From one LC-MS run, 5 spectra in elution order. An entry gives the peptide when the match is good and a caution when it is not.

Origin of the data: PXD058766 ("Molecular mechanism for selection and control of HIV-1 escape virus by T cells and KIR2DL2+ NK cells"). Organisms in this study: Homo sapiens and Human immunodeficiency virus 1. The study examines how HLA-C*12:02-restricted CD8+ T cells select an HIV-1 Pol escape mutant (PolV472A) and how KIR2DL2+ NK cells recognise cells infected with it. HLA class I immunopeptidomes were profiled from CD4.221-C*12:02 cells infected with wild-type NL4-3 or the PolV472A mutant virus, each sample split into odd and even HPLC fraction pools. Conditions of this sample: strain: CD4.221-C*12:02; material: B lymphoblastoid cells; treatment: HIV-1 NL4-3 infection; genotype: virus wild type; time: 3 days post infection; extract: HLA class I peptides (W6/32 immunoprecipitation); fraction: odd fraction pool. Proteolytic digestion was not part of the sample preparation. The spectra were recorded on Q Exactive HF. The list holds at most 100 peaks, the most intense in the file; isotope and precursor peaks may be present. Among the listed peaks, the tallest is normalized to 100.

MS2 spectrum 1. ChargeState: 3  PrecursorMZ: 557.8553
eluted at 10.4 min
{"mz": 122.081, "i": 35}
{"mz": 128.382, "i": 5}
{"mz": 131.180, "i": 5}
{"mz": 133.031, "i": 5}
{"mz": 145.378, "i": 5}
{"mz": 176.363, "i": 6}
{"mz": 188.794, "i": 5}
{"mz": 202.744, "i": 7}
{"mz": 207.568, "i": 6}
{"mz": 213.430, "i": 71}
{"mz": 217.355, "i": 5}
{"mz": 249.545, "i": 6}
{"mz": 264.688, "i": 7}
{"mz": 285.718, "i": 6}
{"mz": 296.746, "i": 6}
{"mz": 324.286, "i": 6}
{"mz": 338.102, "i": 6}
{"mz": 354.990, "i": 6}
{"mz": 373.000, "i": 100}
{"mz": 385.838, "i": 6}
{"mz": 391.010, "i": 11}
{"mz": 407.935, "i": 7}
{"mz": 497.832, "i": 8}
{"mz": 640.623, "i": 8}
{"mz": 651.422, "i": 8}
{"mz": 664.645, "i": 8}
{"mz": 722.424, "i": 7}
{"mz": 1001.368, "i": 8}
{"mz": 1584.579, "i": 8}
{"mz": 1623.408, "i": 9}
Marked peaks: none made
Peptide call: unknown

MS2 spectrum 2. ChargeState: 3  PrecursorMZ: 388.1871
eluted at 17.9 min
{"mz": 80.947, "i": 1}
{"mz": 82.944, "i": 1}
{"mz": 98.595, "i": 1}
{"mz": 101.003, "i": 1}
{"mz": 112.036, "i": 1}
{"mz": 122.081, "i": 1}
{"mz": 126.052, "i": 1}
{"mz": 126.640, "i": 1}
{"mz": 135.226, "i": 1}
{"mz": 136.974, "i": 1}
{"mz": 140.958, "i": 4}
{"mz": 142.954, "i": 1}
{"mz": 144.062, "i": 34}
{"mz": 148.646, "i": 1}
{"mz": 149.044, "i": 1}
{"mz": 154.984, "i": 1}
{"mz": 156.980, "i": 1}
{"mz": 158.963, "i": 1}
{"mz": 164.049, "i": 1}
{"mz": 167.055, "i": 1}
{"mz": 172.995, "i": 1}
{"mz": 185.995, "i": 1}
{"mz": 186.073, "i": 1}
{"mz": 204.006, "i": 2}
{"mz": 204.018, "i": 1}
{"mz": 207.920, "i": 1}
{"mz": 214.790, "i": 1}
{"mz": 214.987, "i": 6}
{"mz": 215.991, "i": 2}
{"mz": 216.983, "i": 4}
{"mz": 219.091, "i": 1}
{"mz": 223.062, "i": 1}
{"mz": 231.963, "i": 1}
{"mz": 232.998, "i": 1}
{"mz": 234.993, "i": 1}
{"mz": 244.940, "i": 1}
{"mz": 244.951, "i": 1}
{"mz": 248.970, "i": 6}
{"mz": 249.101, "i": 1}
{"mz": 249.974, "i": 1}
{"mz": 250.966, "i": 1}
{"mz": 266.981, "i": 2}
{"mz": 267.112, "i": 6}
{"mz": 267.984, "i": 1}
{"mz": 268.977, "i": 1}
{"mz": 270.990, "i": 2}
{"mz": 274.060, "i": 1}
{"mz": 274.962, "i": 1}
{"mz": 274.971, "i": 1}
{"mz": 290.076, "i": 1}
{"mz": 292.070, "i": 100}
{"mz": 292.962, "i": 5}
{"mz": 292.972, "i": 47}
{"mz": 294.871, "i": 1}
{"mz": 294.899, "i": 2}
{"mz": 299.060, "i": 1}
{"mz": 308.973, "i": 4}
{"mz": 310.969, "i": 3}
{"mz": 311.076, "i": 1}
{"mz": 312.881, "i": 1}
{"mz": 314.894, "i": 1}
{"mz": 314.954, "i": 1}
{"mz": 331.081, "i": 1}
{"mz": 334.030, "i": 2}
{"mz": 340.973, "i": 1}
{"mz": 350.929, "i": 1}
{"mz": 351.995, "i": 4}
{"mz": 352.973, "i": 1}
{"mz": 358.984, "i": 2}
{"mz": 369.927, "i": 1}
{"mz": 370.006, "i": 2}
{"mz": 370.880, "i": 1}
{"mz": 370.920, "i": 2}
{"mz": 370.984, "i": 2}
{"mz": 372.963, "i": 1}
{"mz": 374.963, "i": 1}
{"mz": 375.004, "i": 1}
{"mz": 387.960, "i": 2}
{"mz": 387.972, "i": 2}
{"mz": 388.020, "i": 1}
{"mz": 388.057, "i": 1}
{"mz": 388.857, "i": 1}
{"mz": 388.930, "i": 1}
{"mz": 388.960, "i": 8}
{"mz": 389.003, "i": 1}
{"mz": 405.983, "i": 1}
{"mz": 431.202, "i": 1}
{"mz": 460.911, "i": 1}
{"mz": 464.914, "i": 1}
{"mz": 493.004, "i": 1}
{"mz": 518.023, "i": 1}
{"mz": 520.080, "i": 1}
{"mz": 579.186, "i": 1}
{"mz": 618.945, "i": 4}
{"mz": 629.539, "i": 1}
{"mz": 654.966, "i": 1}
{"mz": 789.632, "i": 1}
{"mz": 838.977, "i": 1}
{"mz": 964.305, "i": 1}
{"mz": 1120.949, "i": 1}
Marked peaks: none made
Peptide call: not identified

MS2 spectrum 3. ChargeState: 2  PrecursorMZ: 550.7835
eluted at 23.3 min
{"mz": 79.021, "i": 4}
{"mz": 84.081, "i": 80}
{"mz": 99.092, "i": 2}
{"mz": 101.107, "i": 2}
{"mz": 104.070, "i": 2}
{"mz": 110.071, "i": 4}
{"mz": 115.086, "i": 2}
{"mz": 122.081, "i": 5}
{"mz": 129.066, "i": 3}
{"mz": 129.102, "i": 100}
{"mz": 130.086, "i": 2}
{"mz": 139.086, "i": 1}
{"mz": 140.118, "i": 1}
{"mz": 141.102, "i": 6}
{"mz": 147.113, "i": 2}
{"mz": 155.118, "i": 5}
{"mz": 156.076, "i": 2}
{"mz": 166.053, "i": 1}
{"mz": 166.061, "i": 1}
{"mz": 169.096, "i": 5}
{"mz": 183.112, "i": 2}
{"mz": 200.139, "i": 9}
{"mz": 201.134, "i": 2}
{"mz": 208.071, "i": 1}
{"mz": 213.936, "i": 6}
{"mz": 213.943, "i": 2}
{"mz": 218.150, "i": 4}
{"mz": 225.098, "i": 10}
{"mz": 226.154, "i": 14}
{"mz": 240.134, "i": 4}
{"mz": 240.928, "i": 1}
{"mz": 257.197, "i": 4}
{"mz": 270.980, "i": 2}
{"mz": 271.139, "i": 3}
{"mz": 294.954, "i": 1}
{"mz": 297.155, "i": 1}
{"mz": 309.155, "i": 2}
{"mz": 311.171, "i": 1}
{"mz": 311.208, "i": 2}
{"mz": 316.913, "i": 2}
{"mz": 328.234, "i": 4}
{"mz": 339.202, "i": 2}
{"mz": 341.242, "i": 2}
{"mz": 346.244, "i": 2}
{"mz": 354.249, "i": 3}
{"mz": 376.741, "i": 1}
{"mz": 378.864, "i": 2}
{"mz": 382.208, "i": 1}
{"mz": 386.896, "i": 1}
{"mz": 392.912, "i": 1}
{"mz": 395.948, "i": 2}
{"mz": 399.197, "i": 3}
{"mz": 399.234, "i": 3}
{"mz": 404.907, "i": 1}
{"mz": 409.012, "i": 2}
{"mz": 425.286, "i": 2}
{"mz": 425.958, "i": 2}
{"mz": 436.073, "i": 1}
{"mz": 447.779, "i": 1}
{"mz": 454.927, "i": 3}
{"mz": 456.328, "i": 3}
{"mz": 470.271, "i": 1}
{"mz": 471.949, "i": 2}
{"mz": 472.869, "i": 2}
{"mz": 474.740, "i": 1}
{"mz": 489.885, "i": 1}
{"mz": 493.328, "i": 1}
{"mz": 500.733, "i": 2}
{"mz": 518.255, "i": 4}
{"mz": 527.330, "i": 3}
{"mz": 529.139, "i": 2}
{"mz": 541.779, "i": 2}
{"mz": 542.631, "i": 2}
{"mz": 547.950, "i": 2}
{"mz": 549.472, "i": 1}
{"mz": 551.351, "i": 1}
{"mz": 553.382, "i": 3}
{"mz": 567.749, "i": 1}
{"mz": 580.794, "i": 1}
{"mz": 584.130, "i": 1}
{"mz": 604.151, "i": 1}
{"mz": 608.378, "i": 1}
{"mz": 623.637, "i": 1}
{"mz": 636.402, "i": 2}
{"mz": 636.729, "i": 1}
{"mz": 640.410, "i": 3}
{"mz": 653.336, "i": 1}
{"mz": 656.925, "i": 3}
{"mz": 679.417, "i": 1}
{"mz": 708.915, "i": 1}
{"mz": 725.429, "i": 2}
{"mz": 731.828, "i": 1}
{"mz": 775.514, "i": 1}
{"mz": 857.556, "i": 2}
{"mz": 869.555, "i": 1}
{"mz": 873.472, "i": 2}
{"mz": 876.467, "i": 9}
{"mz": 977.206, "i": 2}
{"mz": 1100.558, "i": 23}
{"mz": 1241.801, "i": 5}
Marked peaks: none made
Peptide call: none found

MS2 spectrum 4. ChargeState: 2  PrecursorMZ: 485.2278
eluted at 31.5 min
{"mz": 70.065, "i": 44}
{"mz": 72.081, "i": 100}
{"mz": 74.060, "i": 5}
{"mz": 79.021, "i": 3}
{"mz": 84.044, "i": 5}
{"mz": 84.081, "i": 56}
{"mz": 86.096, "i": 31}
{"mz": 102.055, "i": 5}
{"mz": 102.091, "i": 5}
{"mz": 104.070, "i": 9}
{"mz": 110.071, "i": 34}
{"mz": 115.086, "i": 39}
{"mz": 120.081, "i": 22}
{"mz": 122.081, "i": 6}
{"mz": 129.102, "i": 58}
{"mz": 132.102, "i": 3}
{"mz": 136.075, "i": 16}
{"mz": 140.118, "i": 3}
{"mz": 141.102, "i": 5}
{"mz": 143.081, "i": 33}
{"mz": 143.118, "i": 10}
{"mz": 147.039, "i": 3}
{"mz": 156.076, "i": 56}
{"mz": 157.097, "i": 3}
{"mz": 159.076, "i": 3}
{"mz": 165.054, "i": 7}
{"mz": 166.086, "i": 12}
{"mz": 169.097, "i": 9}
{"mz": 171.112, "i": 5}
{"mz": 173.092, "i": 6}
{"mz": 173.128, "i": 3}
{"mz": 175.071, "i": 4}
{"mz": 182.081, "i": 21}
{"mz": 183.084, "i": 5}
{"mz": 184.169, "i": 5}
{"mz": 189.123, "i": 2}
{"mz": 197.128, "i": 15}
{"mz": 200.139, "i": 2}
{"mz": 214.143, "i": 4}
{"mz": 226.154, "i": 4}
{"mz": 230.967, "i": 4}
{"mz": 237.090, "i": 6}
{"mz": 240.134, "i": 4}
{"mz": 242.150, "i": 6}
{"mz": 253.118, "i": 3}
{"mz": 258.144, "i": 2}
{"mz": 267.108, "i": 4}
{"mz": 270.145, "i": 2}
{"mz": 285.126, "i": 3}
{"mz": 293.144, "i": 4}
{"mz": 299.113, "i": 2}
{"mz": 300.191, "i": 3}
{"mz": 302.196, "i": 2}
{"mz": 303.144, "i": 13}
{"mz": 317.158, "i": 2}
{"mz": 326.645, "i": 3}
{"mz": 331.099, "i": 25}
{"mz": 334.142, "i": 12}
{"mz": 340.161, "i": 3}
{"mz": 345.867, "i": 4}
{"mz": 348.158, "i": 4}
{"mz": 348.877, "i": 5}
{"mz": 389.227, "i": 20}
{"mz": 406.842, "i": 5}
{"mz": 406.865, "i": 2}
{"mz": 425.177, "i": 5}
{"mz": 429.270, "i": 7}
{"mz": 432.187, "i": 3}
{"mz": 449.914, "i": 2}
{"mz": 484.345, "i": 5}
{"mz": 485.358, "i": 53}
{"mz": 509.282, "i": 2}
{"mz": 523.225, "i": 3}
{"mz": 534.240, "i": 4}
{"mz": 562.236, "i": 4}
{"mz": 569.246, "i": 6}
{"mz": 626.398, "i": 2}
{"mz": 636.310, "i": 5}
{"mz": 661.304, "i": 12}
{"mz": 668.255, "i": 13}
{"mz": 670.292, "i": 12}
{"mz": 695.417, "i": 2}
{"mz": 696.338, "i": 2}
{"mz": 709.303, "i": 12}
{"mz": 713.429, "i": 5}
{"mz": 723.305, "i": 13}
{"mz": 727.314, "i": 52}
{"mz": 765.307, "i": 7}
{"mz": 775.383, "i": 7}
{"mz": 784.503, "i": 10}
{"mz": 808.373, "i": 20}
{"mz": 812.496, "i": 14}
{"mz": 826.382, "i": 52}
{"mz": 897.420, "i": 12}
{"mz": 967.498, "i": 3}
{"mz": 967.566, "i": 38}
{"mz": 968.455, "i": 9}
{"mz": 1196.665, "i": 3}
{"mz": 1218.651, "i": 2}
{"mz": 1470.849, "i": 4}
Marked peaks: none made
Peptide call: no confident match
Part of the spectrum fits: AAVGTHEHF [z=2] - b2 143.081, y1 166.086, b3 242.150, y2 303.144, y3 432.187, y4 569.246, y5 670.292, y6 727.314, y7 826.382, y8 897.420

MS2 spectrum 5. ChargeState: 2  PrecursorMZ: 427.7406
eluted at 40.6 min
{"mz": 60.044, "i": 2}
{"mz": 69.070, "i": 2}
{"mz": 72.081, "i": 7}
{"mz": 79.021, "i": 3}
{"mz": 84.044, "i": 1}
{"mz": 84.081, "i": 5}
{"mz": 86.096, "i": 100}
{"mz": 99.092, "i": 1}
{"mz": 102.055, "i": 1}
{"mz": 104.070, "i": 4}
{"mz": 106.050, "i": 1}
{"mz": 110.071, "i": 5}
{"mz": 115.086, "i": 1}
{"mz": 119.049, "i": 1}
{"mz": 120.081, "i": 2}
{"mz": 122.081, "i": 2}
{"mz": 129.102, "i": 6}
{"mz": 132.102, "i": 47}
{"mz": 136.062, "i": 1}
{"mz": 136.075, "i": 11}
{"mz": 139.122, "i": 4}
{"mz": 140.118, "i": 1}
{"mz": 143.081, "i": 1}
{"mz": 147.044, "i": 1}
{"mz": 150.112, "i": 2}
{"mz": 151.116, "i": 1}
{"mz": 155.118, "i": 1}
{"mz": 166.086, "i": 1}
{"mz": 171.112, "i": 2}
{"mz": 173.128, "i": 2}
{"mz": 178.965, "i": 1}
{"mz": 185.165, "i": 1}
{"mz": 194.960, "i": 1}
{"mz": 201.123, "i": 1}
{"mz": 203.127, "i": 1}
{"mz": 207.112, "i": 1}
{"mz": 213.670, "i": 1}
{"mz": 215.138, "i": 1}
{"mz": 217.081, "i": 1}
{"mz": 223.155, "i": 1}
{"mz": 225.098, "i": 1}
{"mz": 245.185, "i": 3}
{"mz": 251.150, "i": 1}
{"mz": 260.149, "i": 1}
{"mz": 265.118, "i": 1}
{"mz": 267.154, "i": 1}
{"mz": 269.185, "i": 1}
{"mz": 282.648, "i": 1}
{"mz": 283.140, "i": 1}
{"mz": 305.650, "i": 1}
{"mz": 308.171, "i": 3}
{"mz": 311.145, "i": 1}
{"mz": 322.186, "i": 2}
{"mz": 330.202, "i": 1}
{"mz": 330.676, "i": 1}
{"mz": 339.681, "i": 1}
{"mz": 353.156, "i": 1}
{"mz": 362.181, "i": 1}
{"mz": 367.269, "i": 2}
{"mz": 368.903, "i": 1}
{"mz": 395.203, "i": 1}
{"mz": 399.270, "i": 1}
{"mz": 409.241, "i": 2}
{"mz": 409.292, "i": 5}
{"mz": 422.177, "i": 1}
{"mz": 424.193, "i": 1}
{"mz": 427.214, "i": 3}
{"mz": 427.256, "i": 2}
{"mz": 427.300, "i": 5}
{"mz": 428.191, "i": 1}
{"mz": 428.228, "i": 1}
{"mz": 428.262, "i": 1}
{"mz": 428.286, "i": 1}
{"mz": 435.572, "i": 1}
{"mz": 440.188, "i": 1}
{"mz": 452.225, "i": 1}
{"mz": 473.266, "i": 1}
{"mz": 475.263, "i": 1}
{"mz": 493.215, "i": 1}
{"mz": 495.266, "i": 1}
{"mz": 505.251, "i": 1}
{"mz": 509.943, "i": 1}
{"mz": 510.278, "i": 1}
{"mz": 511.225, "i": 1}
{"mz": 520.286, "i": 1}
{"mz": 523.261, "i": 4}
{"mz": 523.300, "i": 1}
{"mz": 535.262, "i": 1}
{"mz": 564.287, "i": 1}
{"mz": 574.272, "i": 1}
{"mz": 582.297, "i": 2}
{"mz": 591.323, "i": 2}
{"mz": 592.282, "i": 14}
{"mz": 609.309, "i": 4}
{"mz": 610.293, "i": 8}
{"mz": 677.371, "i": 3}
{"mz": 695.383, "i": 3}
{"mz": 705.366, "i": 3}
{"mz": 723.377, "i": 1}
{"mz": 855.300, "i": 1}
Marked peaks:
- y1, 132.102
- y2, 245.185
- b2, 171.112
- b3, 308.171
- b4, 395.203
- b5, 452.225
- b6, 523.261
- b7, 610.293
- b7++, 305.650
- b8, 723.377
- b6-H2O, 505.251
- b7-H2O, 592.282
- b8-H2O, 705.366
- a6, 495.266
- a7, 582.297
- a8, 695.383
- internal-SI-CO, 173.128
- internal-SI, 201.123
- internal-HS, 225.098
- internal-AHSG, 353.156
- imm S, 60.044
- imm V, 72.081
- imm L/I, 86.096
- imm H, 110.071
Peptide call: VAHSGASIL (prob. 95%)
Matched intensity: 66% | Taxon: Homo sapiens